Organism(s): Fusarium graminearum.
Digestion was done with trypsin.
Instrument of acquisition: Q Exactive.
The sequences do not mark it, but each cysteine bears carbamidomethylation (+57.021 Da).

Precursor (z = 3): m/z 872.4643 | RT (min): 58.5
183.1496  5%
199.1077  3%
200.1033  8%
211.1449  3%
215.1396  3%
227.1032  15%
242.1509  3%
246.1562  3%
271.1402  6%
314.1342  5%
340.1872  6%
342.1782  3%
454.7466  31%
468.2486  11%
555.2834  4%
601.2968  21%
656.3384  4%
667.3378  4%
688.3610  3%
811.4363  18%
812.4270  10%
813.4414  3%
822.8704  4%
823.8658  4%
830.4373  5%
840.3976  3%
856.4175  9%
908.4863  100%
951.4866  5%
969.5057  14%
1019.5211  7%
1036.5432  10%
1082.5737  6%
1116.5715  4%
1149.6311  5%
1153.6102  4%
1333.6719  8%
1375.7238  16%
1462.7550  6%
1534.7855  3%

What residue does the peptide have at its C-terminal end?
Arginine (R)

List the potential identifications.
AQAASQVAELLASPEIQPPIPEEAR
Conf.: 0.99

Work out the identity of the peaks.
| m/z | ion |
|---|---|
| 183.1496 | int(PI-28) |
| 199.1077 | int(PE-28) |
| 200.1033 | b(2) |
| 211.1449 | int(PI) |
| 227.1032 | int(PE) |
| 242.1509 | int(IQ) |
| 246.1562 | y(2) |
| 271.1402 | b(3) |
| 314.1342 | int(SPE) |
| 340.1872 | int(PEI) |
| 342.1782 | b(4) |
| 454.7466 | y(8)(2+) |
| 468.2486 | int(PEIQ) |
| 601.2968 | y(5) |
| 656.3384 | b(7) |
| 688.3610 | y(12)(2+) |
| 811.4363 | y(7) |
| 856.4175 | b(9) |
| 908.4863 | y(8) |
| 951.4866 | b(10)-18 |
| 969.5057 | b(10) |
| 1019.5211 | y(9)-17 |
| 1036.5432 | y(9) |
| 1149.6311 | y(10) |
| 1375.7238 | y(12) |
| 1462.7550 | y(13) |

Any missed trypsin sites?
The peptide contains none.

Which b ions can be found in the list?
b2, b3, b4, b7, b9 and b10.

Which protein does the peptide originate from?
Uncharacterized protein (MDCFG202_LOCUS342097, A0A2H3HEF4, Gibberella zeae), residues 98 to 122 (shared; other genes: 1).